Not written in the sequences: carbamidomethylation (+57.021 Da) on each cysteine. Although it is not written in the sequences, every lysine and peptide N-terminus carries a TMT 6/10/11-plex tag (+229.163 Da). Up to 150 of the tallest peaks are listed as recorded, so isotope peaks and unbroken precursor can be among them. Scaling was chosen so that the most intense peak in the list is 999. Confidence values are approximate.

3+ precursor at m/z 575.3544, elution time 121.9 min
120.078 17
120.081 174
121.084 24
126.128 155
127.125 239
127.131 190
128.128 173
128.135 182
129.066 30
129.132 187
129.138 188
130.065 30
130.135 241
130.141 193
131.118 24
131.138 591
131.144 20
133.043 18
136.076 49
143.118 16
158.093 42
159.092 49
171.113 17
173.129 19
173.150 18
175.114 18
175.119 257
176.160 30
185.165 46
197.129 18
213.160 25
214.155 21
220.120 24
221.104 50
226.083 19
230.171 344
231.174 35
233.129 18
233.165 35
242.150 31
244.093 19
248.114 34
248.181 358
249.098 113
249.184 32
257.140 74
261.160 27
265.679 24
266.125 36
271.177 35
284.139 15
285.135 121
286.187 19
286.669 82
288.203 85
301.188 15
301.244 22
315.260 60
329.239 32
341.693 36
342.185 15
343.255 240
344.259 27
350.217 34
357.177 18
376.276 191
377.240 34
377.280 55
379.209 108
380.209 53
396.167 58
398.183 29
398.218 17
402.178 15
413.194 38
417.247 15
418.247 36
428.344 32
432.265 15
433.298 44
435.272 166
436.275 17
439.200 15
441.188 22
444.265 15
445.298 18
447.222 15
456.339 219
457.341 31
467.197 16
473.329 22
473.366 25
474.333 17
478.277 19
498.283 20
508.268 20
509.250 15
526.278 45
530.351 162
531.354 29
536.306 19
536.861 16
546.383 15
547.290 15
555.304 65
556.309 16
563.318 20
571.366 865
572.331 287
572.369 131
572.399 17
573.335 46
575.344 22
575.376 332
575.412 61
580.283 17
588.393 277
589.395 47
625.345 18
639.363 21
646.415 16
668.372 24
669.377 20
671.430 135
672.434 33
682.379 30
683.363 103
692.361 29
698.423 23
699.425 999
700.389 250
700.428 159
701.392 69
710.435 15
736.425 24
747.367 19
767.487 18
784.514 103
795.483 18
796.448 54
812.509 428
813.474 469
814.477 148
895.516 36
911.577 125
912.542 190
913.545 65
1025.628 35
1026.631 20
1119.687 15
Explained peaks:
- 175.119: y1 +R
- 288.203: y2 +L
- 435.272: y3 +F
- 572.331: y4 +H
- 286.669: y4++
- 700.389: y5 +Q
- 813.474: y6 +L
- 912.542: y7 +V
- 1025.628: y8 +L
- 343.255: b1 +L
- 456.339: b2 +L
- 571.366: b3 +D
- 699.425: b4 +Q
- 812.509: b5 +L
- 911.577: b6 +V
- 158.093: y1-NH3
- 271.177: y2-NH3
- 418.247: y3-NH3
- 555.304: y4-NH3
- 683.363: y5-NH3
- 342.185: y5-NH3++
- 796.448: y6-NH3
- 895.516: y7-NH3
- 795.483: b5-NH3
- 315.260: a1
- 428.344: a2
- 671.430: a4
- 784.514: a5
- 185.165: internal LV-CO
- 213.160: internal LV
- 214.155: internal QL-CO
- 233.165: internal FL-CO
- 242.150: internal QL
- 244.093: internal DQ
- 257.140: internal HF-CO
- 261.160: internal FL
- 266.125: internal QH
- 285.135: internal HF
- 357.177: internal LDQ
- 379.209: internal LQH
- 398.218: internal HFL
- 413.194: internal QHF
- 478.277: internal VLQH
- 526.278: internal LQHF
- 120.081: F immonium
- 230.171: tag ion
- 126.128: tag reporter
- 127.125: tag reporter
- 127.131: tag reporter
- 128.128: tag reporter
- 128.135: tag reporter
- 129.132: tag reporter
- 129.138: tag reporter
- 130.135: tag reporter
- 130.141: tag reporter
- 131.138: tag reporter
- 131.144: tag reporter
- 121.084: F immonium iso1
- 231.174: tag ion iso1
- 344.259: b1 iso1
- 380.209: internal LQH iso1
- 436.275: y3 iso1
- 457.341: b2 iso1
- 556.309: y4-NH3 iso1
- 572.369: b3 iso1
- 573.335: y4 iso1
- 672.434: a4 iso1
- 700.428: b4 iso1
- 701.392: y5 iso1
- 814.477: y6 iso1
- 913.545: y7 iso1
- 1026.631: y8 iso1
Proposed peptide: LLDQLVLQHFLR
How sure: 99%
Modified residues: only the fixed ones; Calculated mass: 1723.0348 Da; Bond coverage: 11 of 11; Protein: Spectrin beta chain (Sptbn4, Q8VIE5); Location: 1297-1308; Taxon: Mus musculus; Neutral mass: 1723.041 Da; Order not shown by the fragments: none

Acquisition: The material is from Mus musculus. Sample details: material: spinal cord, Triton X-100 insoluble fraction; extract: 0.5% Triton X-100 insoluble fraction. Cleavage enzyme: trypsin. MS instrument: Orbitrap Fusion Lumos.